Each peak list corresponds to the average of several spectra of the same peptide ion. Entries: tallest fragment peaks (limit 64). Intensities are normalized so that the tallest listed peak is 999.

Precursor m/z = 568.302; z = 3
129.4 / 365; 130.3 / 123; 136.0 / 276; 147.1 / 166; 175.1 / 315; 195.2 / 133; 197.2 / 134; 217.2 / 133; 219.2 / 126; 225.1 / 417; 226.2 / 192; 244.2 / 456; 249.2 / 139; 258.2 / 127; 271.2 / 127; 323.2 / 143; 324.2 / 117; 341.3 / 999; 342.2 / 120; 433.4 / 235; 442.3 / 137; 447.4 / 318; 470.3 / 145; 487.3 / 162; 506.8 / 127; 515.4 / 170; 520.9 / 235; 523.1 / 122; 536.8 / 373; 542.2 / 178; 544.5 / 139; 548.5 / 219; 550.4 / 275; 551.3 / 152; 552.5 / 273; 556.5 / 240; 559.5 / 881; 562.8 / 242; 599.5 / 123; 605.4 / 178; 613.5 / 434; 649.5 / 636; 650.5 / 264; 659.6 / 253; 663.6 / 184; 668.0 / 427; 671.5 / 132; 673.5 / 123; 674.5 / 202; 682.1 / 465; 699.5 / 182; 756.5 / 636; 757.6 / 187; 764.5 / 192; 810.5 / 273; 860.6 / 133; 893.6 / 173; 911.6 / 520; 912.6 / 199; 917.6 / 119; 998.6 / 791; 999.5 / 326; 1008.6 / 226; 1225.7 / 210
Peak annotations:
y1+ +K	147.1
y2+ +P	244.2
y3+ +P	341.3
y6+ +ANH	663.6
y7+ +F	810.5
b2+ +RN	271.2
b5+ +PLA	552.5
b6+ +F	699.5
b7+ +G	756.5
b8+ +H	893.6
b8++	447.4
b9++ +F	520.9
b10++ +A	556.5
b11+ +N	1225.7
b11++	613.5
b12++ +H	682.1
a6+	671.5
b7+ isotope	757.6
Top hit: RNPLAFGHFANHPPK (confident)
PTMs: none
Theoretical neutral mass: 1701.8852 Da
Matched intensity: 34%

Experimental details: This sample is of Zea mays origin. Fragmented using HCD. MS2 resolution: low (0.5 m/z tolerance).